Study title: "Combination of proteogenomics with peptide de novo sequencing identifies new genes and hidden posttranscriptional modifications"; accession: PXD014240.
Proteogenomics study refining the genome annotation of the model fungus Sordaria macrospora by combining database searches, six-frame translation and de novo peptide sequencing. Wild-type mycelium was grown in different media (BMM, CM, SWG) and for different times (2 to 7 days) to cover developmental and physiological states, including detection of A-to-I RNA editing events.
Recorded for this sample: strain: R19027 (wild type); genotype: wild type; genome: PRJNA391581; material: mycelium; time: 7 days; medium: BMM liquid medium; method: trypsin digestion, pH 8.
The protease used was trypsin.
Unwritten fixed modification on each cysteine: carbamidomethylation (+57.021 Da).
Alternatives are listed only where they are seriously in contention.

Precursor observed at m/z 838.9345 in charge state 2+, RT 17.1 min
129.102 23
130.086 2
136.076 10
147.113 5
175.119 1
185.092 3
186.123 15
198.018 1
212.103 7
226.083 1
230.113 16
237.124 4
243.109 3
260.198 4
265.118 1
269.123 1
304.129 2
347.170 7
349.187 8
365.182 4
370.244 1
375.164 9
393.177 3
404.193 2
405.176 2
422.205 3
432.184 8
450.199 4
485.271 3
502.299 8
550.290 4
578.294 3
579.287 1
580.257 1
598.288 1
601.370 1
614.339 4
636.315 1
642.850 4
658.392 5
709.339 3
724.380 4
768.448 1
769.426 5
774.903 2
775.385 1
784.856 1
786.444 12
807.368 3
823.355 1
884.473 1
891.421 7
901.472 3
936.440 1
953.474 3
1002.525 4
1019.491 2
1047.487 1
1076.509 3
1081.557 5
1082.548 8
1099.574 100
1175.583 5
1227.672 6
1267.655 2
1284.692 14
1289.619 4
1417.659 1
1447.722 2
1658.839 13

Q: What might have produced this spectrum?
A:
- GATYGKPTN(deam)QGVNQLK	secure, 99%

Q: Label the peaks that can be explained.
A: 129.102 y1-H2O; 130.086 y1-NH3; 136.076 Y immonium; 147.113 y1; 186.123 internal GK; 212.103 b3-H2O; 230.113 b3; 237.124 internal TY-CO; 243.109 internal NQ; 260.198 y2; 265.118 internal TY; 349.187 internal YGK; 365.182 a4; 370.244 y3-H2O; 375.164 b4-H2O; 393.177 b4; 422.205 a5; 432.184 b5-H2O; 450.199 b5; 485.271 y4-NH3; 502.299 y4; 550.290 y10++; 578.294 b6; 579.287 b12-H2O++; 598.288 internal PTN(deam)QGV; 601.370 y5; 614.339 y11++; 636.315 b13-H2O++; 642.850 y12++; 658.392 y6; 709.339 b14++; 724.380 y13++; 769.426 y7-NH3; 774.903 y14++; 786.444 y7; 891.421 b9; 901.472 y8; 1002.525 y9; 1019.491 b10; 1076.509 b11; 1081.557 y10-H2O; 1082.548 y10-NH3; 1099.574 y10; 1175.583 b12; 1227.672 y11; 1267.655 y12-NH3; 1284.692 y12; 1289.619 b13; 1417.659 b14

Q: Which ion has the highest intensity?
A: m/z 1099.574, ion y10, the last 10 residues (PTNQGVNQLK), charge 1+.

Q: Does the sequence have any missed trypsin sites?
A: Zero missed sites.